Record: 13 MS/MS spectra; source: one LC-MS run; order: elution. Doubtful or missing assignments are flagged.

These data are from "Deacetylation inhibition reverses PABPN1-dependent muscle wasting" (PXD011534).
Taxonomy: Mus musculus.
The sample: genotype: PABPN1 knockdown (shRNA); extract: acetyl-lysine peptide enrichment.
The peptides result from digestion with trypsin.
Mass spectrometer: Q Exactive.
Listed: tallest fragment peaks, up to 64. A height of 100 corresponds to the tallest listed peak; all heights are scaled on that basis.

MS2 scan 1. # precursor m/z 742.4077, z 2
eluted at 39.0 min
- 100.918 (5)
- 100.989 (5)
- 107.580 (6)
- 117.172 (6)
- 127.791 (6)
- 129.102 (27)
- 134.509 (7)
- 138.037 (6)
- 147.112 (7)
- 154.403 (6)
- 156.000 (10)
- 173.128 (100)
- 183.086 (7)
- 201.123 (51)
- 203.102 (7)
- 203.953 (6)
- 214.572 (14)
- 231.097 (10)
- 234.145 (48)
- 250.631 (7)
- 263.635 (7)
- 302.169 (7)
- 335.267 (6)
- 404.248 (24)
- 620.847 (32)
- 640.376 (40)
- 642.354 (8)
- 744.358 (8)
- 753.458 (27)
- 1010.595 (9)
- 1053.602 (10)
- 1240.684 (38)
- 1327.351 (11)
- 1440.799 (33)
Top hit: TVTEEK[Acetyl]IHVAVSK selected as M+1, 0.98
Elemental formula: C65H111N17O22; Explained intensity: 58%; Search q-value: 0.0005; Protein match: Titin (Ttn, A2ASS6); Residues: 10154-10166
Ion assignments: 173.128 a2, 201.123 b2, 234.145 y2, 640.376 y6, 129.102 y1-H2O, 753.458 y7, 404.248 y4, 231.097 internal TE, 147.112 y1, 302.169 b3, 203.102 internal TE-CO

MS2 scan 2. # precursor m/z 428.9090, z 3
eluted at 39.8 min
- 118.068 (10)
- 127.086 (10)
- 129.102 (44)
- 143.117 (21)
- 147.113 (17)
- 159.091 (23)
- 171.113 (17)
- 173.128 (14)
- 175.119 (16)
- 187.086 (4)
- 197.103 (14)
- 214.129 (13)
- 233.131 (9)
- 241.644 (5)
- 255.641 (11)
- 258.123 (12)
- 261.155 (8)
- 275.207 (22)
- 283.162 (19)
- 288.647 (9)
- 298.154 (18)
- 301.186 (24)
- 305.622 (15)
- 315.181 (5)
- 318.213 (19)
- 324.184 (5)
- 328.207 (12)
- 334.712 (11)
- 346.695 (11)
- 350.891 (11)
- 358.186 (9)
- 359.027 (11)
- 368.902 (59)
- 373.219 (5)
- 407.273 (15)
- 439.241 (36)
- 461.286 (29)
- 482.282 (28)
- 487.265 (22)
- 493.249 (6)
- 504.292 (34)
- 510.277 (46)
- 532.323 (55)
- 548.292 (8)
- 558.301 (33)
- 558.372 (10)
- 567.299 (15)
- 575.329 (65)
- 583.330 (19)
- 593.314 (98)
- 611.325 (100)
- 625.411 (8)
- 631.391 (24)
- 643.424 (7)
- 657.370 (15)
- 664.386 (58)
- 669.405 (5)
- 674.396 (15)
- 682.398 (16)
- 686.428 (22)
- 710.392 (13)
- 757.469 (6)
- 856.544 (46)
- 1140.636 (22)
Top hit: GRPQATVAWK[Carbamyl]K, 0.90
Elemental formula: C57H93N19O15; Error: -3.6 ppm; Explained intensity: 56%; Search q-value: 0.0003; Protein match: Titin (Ttn, A2ASS6); Residues: 27209-27219
Ion assignments: 611.325 b6, 593.314 b6-H2O, 575.329 y4, 510.277 b5, 129.102 y1-H2O, 439.241 b4, 504.292 y3, 558.301 y4-NH3, 482.282 a5, 301.186 y2-NH3, 159.091 imm(W), 487.265 y3-NH3, 143.117 internal VA-CO, 318.213 y2, 583.330 a6, 147.113 y1, 171.113 internal VA, 682.398 a7, 674.396 y5, 657.370 y5-NH3, 197.103 b2-NH3, 214.129 b2, 710.392 b7, 258.123 internal AW, 255.641 b5^2+, 346.695 b7-H2O^2+, 358.186 internal WK[Carbamyl], 493.249 b5-NH3

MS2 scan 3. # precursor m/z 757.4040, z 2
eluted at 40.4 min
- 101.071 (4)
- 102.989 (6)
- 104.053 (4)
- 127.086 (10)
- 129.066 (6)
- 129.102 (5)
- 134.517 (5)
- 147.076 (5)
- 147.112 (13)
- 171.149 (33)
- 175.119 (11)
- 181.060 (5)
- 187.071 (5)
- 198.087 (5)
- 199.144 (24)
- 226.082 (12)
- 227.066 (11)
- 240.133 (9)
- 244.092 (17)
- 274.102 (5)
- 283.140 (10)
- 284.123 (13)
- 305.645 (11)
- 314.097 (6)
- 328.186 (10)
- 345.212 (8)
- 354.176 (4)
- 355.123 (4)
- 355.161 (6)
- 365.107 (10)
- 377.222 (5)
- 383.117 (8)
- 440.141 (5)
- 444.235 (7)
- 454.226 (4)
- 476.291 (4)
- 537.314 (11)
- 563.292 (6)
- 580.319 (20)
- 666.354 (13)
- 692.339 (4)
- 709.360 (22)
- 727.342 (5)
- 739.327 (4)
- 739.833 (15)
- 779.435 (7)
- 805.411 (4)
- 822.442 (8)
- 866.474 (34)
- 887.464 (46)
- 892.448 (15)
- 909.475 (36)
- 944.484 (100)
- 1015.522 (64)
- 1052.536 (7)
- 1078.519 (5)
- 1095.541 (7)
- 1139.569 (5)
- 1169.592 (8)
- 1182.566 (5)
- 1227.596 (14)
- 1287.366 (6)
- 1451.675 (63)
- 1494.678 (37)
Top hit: VVEK[Acetyl]AGPAENVMVK selected as M+1, 0.99
Elemental formula: C66H113N17O21S; Explained intensity: 36%; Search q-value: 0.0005; Protein match: Myosin-binding protein C, fast-type (Mybpc2, Q5XKE0); Residues: 924-937
Ion assignments: 944.484 y9, 1015.522 y10, 887.464 y8, 171.149 a2, 199.144 b2, 147.112 y1, 328.186 b3, 444.235 y8^2+, 355.161 internal GPAE, 377.222 y3, 129.102 y1-H2O, 476.291 y4, 104.053 imm(M)

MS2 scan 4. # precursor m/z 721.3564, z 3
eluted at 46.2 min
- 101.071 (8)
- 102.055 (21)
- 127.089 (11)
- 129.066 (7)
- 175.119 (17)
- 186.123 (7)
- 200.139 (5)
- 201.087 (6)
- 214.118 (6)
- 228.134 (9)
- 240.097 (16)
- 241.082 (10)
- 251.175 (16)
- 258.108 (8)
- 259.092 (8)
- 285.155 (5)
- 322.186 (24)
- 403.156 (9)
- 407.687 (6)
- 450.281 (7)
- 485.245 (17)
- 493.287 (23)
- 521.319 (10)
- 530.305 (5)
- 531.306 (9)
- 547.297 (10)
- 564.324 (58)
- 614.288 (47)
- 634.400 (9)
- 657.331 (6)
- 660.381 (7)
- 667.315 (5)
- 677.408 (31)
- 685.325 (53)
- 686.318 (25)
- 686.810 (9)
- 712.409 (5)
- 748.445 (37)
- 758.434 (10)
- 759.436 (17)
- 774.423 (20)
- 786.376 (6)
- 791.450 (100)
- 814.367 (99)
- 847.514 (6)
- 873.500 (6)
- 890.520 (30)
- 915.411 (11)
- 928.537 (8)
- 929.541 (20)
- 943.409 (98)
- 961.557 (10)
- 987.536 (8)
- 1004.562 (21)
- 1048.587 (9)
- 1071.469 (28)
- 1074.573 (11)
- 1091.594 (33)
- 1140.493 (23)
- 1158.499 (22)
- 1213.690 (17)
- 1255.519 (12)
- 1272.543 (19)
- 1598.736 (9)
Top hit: RQAEEAEEQSNVNLAK[Carbamyl]FR, 0.90
Elemental formula: C89H144N30O33; Error: -1.8 ppm; Explained intensity: 79%; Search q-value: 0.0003
Ion assignments: 791.450 y6, 814.367 b7, 943.409 b8, 564.324 y4, 685.325 b6, 614.288 b5, 1091.594 y9, 677.408 y5, 890.520 y7, 1071.469 b9, 322.186 y2, 1140.493 b10-H2O, 493.287 y3, 1158.499 b10, 102.055 imm(E), 1004.562 y8, 774.423 y6-NH3, 1272.543 b11, 175.119 y1, 485.245 b4, 240.097 internal EQ-H2O, 1255.519 b11-NH3, 915.411 a8, 1074.573 y9-NH3, 241.082 internal EE-H2O, 547.297 y4-NH3, 228.134 internal NL, 1598.736 b14, 101.071 imm(Q), 987.536 y8-NH3, 259.092 internal EE, 258.108 internal EQ, 186.123 internal NV-CO, 660.381 y5-NH3, 786.376 a7, 873.500 y7-NH3, 214.118 internal NV, 407.687 b7^2+, 201.087 internal AE, 657.331 a6, 667.315 b6-H2O, 200.139 internal NL-CO

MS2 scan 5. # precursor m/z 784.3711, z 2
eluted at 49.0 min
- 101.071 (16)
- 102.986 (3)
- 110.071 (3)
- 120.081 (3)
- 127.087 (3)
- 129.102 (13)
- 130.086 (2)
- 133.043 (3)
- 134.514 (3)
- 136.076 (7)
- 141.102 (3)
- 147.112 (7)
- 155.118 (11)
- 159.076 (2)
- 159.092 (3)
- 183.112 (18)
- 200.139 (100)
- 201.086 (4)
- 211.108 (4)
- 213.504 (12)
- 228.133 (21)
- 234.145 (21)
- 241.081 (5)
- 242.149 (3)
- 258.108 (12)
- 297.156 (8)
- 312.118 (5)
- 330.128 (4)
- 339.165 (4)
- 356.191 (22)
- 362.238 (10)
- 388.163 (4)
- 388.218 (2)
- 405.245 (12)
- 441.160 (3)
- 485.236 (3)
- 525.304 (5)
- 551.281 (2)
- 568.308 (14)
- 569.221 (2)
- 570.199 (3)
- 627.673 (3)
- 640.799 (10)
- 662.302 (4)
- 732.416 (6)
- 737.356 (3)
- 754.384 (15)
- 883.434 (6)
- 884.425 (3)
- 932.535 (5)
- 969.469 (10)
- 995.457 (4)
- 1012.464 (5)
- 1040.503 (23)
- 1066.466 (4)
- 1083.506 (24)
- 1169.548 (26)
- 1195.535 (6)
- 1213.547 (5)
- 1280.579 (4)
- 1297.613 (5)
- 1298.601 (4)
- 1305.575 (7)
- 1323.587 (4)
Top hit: NLQEAEEWYK[Carbamyl]SK, 0.90
Elemental formula: C69H102N18O24; Error: -2.4 ppm; Explained intensity: 62%; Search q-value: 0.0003
Ion assignments: 200.139 a2, 1083.506 y8, 356.191 b3, 228.133 b2, 234.145 y2, 101.071 imm(Q), 754.384 y5, 568.308 y4, 129.102 y1-H2O, 405.245 y3, 258.108 internal QE, 136.076 imm(Y), 147.112 y1, 883.434 y6, 1195.535 y9-NH3, 1012.464 y7, 312.118 internal EAE-H2O, 330.128 internal EAE, 662.302 y10-NH3^2+, 995.457 y7-NH3, 339.165 b3-NH3, 1323.587 y10-NH3, 201.086 internal EA, 211.108 b2-NH3, 242.149 internal LQ, 159.092 imm(W), 485.236 b4, 737.356 y5-NH3, 388.218 y3-NH3, 551.281 y4-NH3, 130.086 y1-NH3

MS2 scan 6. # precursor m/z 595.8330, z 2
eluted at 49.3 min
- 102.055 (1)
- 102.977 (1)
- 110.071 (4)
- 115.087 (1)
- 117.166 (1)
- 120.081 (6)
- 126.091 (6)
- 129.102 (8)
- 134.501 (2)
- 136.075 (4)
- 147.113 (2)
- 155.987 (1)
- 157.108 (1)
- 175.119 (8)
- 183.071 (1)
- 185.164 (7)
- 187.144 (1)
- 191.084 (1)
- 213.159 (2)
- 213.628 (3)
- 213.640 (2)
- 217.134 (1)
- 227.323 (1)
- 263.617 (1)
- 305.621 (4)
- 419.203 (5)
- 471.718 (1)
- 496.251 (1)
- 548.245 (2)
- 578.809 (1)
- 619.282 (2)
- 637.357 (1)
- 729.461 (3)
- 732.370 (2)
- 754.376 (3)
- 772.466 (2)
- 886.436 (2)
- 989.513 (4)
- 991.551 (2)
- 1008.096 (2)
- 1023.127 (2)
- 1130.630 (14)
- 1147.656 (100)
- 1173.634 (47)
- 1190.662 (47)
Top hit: RFDEAIK[Acetyl]LR selected as M+1, 0.65; anything else, 0.35
Ion assignments: 175.119 y1, 126.091 imm(K(ac)-NH3), 120.081 imm(F), 419.203 b3, 548.245 b4, 619.282 b5, 732.370 b6, 102.055 imm(E), 157.108 y1-H2O

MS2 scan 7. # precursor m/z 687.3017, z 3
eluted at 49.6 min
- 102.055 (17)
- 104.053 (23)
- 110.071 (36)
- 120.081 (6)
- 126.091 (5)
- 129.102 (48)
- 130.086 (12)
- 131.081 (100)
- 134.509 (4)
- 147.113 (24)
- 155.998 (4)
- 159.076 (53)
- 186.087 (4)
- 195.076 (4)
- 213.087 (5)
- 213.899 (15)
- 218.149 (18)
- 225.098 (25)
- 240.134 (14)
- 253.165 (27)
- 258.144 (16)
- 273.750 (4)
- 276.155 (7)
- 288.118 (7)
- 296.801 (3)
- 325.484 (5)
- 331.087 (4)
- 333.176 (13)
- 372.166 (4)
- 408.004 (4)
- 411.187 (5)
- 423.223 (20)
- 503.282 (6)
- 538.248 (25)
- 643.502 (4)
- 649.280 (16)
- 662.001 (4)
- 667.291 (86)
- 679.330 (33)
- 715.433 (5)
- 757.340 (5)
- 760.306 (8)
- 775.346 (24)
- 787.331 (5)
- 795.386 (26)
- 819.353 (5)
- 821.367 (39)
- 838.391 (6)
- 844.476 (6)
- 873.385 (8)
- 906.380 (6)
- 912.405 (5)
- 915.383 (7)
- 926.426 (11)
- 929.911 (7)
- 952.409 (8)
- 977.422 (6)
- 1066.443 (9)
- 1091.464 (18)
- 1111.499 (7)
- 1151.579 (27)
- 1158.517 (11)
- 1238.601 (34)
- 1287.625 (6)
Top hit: SAETEKEMANMK[Acetyl]EDFEK selected as M+1, 0.98
Elemental formula: C85H135N21O34S2; Explained intensity: 52%; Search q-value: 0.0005; Protein match: Myosin-4 (Myh4, Q5SX39); Residues: 846-862
Ion assignments: 131.081 a2, 667.291 y5, 159.076 b2, 129.102 y1-H2O, 538.248 y4, 147.113 y1, 775.346 b7, 104.053 imm(M), 423.223 y3, 1091.464 b10, 102.055 imm(E), 258.144 y2-H2O, 649.280 y5-H2O, 130.086 y1-NH3, 288.118 b3, 276.155 y2, 120.081 imm(F), 906.380 b8, 977.422 b9, 126.091 imm(K(ac)-NH3), 757.340 b7-H2O, 186.087 internal AN

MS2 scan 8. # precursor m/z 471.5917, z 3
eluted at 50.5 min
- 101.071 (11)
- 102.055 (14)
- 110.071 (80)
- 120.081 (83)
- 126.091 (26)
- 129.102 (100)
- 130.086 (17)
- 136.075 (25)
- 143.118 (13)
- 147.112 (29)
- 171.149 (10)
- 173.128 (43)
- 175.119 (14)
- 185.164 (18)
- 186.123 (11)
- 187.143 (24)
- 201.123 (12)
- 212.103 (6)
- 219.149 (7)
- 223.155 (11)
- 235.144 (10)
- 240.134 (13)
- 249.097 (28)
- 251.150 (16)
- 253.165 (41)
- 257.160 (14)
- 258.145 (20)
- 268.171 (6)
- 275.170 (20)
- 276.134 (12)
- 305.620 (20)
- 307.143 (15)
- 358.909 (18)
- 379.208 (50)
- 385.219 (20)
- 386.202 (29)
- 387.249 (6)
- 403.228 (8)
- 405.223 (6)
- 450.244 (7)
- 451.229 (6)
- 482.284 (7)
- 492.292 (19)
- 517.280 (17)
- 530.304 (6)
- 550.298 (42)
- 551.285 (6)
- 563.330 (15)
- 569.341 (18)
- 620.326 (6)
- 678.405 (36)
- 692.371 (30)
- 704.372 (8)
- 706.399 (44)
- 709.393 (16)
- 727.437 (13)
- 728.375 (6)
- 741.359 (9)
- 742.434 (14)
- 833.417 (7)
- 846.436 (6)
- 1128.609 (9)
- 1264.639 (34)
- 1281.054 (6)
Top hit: LQHLAEK[Acetyl]FQQK selected as M+1, 0.99
Elemental formula: C64H102N18O18; Explained intensity: 51%; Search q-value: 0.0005; Protein match: Alpha-actinin-3 (Actn3, O88990); Residues: 405-415
Ion assignments: 129.102 y1-H2O, 120.081 imm(F), 110.071 imm(H), 379.208 b3, 550.298 y4, 692.371 b6, 386.202 y3-NH3, 147.112 y1, 126.091 imm(K(ac)-NH3), 258.145 y2-NH3, 385.219 y3-H2O, 275.170 y2, 492.292 b4, 130.086 y1-NH3, 563.330 b5, 257.160 y2-H2O, 102.055 imm(E), 143.118 imm(K(ac)), 101.071 imm(Q), 403.228 y3, 450.244 internal QHLA, 451.229 internal HLAE

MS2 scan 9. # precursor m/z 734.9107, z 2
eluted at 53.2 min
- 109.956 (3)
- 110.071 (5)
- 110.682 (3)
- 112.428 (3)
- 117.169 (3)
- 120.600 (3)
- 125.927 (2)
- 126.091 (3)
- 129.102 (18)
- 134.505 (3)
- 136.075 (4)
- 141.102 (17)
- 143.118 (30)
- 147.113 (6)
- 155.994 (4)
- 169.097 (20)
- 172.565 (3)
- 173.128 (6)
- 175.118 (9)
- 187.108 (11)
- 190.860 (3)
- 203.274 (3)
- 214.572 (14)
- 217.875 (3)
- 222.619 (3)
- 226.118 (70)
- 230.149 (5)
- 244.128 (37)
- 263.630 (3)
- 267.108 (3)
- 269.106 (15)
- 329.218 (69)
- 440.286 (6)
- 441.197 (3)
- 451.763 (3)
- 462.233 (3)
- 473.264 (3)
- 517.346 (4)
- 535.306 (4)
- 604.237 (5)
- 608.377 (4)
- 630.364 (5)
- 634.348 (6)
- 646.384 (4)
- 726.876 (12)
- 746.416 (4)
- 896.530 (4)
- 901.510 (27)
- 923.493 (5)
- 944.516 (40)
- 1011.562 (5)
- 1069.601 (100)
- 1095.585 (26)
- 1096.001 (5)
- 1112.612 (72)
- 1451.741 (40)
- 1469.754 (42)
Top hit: VSGIPAPTLK[Carbamyl]WEK, 0.90
Elemental formula: C68H109N17O19; Error: -1.2 ppm; Explained intensity: 38%; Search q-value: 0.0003; Protein match: Titin (Ttn, A2ASS6); Residues: 33606-33618
Ion assignments: 1112.612 y9, 226.118 b3-H2O, 944.516 y7, 244.128 b3, 1095.585 y9-NH3, 169.097 b2-H2O, 129.102 y1-H2O, 187.108 b2, 147.113 y1, 746.416 y5, 462.233 y3

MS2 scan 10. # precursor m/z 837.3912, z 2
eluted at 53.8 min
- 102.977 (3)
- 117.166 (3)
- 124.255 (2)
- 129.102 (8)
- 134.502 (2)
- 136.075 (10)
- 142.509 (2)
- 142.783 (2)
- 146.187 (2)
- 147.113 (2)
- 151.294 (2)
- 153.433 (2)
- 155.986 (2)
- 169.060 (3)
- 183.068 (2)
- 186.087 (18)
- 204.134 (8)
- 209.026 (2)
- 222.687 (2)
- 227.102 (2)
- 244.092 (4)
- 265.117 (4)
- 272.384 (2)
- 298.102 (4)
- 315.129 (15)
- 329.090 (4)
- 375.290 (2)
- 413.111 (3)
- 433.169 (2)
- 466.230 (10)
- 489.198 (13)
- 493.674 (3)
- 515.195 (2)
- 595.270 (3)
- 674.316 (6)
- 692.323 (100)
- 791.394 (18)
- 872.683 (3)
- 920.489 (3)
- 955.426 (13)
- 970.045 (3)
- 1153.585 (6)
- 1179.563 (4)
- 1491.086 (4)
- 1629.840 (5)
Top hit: ANEYSFK[Acetyl]VPEFDGK selected as M+1, 0.99
Elemental formula: C77H109N17O25; Explained intensity: 71%; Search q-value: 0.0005; Protein match: [Pyruvate dehydrogenase [acetyl-transferring]]-phosphatase 1, mitochondrial (Pdp1, Q3UV70); Residues: 91-104
Ion assignments: 692.323 y6, 791.394 y7, 186.087 b2, 315.129 b3, 489.198 internal PEFD, 466.230 y4, 136.075 imm(Y), 204.134 y2, 129.102 y1-H2O, 674.316 y6-H2O, 298.102 b3-NH3, 244.092 internal NE, 169.060 b2-NH3, 595.270 y5, 227.102 internal PE, 147.113 y1

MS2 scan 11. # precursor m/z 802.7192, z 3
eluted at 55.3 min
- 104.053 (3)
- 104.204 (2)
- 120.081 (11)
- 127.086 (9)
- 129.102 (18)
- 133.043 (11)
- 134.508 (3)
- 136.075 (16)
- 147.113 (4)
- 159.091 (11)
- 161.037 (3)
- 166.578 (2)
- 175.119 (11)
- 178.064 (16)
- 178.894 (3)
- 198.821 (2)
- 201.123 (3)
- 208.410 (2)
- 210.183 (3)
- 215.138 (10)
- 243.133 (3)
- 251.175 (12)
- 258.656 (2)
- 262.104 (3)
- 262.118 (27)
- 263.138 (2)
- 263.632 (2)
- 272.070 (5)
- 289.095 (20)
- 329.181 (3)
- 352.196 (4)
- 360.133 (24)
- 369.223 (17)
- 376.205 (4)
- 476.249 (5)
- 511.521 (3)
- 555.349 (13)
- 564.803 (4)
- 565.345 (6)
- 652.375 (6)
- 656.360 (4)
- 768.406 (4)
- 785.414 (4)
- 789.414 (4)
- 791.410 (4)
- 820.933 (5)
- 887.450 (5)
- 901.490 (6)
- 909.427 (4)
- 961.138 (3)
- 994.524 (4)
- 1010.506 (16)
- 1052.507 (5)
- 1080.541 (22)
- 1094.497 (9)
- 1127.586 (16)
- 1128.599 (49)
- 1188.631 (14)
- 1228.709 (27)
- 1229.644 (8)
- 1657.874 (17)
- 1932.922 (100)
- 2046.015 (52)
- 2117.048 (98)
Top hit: C[Carbamidomethyl]QAIC[Carbamidomethyl]DQWDNLGTLTQK[Acetyl]RR selected as M+1, 0.75; anything else, 0.25
Ion assignments: 1932.922 y15, 2117.048 y17, 2046.015 y16, 1228.709 y10, 360.133 b3, 289.095 b2, 1657.874 y13, 175.119 y1, 159.091 imm(W), 133.043 a1, 215.138 internal TL, 272.070 b2-NH3, 820.933 y13-NH3^2+

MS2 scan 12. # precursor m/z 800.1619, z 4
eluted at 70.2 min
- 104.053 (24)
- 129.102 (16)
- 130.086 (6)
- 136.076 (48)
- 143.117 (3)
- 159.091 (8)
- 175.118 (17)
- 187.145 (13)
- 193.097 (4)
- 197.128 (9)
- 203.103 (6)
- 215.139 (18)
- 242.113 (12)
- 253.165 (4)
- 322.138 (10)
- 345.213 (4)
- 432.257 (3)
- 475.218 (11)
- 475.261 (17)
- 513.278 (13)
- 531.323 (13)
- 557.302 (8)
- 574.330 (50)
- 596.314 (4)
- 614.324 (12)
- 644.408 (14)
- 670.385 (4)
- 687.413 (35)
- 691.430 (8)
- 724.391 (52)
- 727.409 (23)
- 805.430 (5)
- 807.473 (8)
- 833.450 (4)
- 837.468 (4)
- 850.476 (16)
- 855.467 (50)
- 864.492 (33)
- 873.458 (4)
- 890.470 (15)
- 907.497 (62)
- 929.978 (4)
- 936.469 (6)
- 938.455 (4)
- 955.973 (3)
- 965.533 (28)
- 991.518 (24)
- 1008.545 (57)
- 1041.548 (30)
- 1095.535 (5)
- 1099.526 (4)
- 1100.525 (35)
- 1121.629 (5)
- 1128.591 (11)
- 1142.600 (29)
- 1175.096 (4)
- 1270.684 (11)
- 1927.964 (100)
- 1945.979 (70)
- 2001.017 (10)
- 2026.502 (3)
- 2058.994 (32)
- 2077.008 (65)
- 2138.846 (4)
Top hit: RNEITLQWTKPVYDGGSMITGYIVEK[Carbamyl]R, 0.90
Elemental formula: C142H225N39O43S; Error: -4.8 ppm; Explained intensity: 74%; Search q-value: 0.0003; Protein match: Titin (Ttn, A2ASS6); Residues: 25323-25349
Ion assignments: 1927.964 y17, 1945.979 b17, 2077.008 b18, 907.497 y7, 1008.545 y8, 574.330 y4, 855.467 b7, 136.076 imm(Y), 687.413 y5, 2058.994 b18-H2O, 1041.548 b8, 1142.600 b9, 104.053 imm(M), 991.518 y8-NH3, 727.409 b6, 215.139 internal IT, 175.118 y1, 475.261 y3, 850.476 y6, 890.470 y7-NH3, 513.278 b4, 187.145 internal IT-CO, 614.324 b5, 475.218 internal PVYD, 1270.684 b10, 322.138 internal TGY, 197.128 internal PV, 159.091 y3^3+, 557.302 y4-NH3, 1121.629 y9, 929.978 b16^2+, 833.450 y6-NH3, 670.385 y5-NH3, 596.314 b5-H2O, 955.973 y17-NH3^2+

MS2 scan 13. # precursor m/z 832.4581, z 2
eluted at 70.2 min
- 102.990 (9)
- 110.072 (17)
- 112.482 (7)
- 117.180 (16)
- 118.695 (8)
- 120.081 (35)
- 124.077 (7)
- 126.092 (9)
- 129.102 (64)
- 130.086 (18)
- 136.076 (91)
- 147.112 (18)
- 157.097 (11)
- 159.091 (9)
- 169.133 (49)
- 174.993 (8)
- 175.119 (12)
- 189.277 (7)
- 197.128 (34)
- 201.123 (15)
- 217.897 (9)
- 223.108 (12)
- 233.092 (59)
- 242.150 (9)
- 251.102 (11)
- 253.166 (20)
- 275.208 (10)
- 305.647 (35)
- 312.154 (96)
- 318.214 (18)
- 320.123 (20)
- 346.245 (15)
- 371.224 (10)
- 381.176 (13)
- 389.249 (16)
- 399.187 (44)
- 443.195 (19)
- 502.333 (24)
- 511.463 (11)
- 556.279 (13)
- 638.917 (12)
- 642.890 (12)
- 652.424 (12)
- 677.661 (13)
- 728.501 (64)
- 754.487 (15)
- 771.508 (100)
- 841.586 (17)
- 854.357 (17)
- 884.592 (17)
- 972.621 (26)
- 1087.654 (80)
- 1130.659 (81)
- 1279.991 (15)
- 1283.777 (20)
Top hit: YSSPVDMLGIVLAK[Carbamyl]K, 0.85; anything else, 0.15
Elemental formula: C75H126N18O22S; Error: +0.1 ppm; Explained intensity: 52%; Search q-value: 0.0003; Protein match: Nebulin (Neb, A0A571BF58); Residues: 3567-3581
Ion assignments: 771.508 y7, 312.154 internal PVD, 136.076 imm(Y), 1130.659 y10, 129.102 y1-H2O, 233.092 b2-H2O, 399.187 internal SPVD, 502.333 y4, 320.123 b3-H2O, 443.195 internal PVDM, 147.112 y1, 130.086 y1-NH3, 318.214 y2, 884.592 y8, 389.249 y3, 754.487 y7-NH3, 556.279 internal PVDML, 223.108 a2, 251.102 b2